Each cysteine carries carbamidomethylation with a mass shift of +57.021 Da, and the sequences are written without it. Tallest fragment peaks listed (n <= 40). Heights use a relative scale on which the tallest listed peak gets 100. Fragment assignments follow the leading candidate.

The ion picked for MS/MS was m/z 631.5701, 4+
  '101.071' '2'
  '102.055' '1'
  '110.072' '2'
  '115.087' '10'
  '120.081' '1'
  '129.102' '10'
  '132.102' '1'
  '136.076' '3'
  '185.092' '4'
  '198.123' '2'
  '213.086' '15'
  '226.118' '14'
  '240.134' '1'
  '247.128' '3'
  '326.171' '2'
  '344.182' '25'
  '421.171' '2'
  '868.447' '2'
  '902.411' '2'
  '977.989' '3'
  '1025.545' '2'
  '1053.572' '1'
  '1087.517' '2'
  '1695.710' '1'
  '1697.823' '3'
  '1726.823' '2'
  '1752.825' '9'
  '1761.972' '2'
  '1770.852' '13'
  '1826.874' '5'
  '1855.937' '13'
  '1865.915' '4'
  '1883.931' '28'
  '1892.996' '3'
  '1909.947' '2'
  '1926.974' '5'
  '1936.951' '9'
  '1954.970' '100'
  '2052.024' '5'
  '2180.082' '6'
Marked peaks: 132.102 [y1], 247.128 [y2], 344.182 [y3], 902.411 [b7], 1087.517 [b9], 1770.852 [b15], 1883.931 [b16], 1954.970 [b17], 977.989 [b17 2+], 2052.024 [b18], 2180.082 [b19], 326.171 [y3-H2O], 240.134 [b2-H2O], 185.092 [b3-H2O 2+], 1752.825 [b15-H2O], 1865.915 [b16-H2O], 1936.951 [b17-H2O], 1855.937 [a16], 1926.974 [a17], 198.123 [internal PQ-CO], 213.086 [internal PD], 226.118 [internal PQ], 101.071 [Q immonium], 102.055 [E immonium]
Possible identities:
1. KEEEEEKGKPRAEETLAPQPDL: 0.90
Mods: none; Elemental formula: C107H175N29O41; Monoisotopic mass: 2522.2500 Da; Backbone bonds with an ion: 9 of 21; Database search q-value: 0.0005; Measured neutral mass: 2522.251 Da; Order not shown by the fragments: K1-K7, G8-K9, P10-T15

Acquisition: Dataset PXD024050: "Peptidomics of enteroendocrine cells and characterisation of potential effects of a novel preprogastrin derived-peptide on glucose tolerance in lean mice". The biological source of the sample is Mus musculus. No protease digestion was performed before the peptides were measured. MS/MS acquired on Q Exactive.